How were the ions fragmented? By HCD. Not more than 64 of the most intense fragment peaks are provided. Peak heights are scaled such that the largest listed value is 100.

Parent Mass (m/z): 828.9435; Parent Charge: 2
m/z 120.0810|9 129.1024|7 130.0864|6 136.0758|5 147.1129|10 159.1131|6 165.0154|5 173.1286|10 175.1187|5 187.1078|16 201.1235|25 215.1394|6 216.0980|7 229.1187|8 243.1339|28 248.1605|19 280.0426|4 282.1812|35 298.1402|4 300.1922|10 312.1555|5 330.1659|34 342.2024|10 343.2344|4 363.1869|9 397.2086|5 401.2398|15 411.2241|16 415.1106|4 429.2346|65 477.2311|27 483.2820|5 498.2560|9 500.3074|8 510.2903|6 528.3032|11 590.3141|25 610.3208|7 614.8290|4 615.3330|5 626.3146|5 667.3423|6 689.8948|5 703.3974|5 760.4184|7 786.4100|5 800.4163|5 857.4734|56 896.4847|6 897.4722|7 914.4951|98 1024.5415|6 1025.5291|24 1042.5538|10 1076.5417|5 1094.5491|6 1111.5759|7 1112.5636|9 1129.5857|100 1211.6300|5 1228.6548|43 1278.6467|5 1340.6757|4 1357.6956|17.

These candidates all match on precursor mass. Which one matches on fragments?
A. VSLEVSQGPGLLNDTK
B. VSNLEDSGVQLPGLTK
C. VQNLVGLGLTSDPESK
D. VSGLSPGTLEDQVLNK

A fits best.

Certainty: 99%
Identified fragments: y1-H2O at 129.1024, y1-NH3 at 130.0864, y1 at 147.1129, a2 at 159.1131, int(SL-CO) at 173.1286, b2 at 187.1078, int(SL) at 201.1235, int(LE-CO) at 215.1394, int(SQ) at 216.0980, int(EV) at 229.1187, int(LE) at 243.1339, y2 at 248.1605, b3-H2O at 282.1812, b3 at 300.1922, int(SLE-H2O) at 312.1555, int(SLE) at 330.1659, int(LEV) at 342.2024, y3 at 363.1869, a4 at 401.2398, b4-H2O at 411.2241, b4 at 429.2346, y4 at 477.2311, a5 at 500.3074, b5-H2O at 510.2903, b5 at 528.3032, y5 at 590.3141, int(PGLLND) at 610.3208, y12++ at 614.8290, b6 at 615.3330, y6 at 703.3974, y7 at 760.4184, b8 at 800.4163, y8 at 857.4734, y9-H2O at 896.4847, b9 at 897.4722, y9 at 914.4951, y10-H2O at 1024.5415, y10-NH3 at 1025.5291, y10 at 1042.5538, y11-H2O at 1111.5759, y11-NH3 at 1112.5636, y11 at 1129.5857, y12-NH3 at 1211.6300, y12 at 1228.6548, y13-NH3 at 1340.6757, y13 at 1357.6956